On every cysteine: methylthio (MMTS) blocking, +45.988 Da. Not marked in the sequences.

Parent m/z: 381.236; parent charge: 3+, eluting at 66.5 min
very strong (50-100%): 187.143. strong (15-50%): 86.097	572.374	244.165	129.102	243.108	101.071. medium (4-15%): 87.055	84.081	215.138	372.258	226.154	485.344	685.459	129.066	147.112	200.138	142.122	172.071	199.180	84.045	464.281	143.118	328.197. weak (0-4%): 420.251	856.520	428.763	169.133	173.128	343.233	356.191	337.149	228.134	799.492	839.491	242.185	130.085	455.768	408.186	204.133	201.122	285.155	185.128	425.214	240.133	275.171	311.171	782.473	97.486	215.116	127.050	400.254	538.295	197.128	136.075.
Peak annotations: a2 = 187.143, imm. L/I = 86.097, y5 = 572.374, y2 = 244.165, y1-H2O = 129.102, AGN internal = 243.108, AG-CO internal = 101.071, imm. N = 87.055, imm. K-NH3 = 84.081, b2 = 215.138, y3 = 372.258, y2-H2O = 226.154, y4 = 485.344, y6 = 685.459, AG internal = 129.066, y1 = 147.112, NL-CO internal = 200.138, GN internal = 172.071, y9^2+ = 464.281, y8-NH3^2+ = 420.251, y8 = 856.520, y8^2+ = 428.763, LS-CO internal = 173.128, y6^2+ = 343.233, IAGN internal = 356.191, NL internal = 228.134, y7 = 799.492, y8-NH3 = 839.491, IK internal = 242.185, y1-NH3 = 130.085, y9-NH3^2+ = 455.768, LS internal = 201.122, GNL internal = 285.155, IA internal = 185.128, y7-NH3 = 782.473, y7^2+ = 400.254, b2-H2O = 197.128
Candidates:
- TIAGNLSIKPK (confidence 99%)
Chemical formula: C51H92N14O15
Calculated monoisotopic mass: 1140.6867 Da
Species: Saccharomyces cerevisiae
Precursor neutral mass: 1140.686 Da

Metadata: Source species: Saccharomyces cerevisiae. Conditions of this sample: material: whole cell lysate, affinity pulldown eluate; medium: YPD; time: mid-exponential phase. Protein cleavage by trypsin. Analysis was carried out on Q Exactive.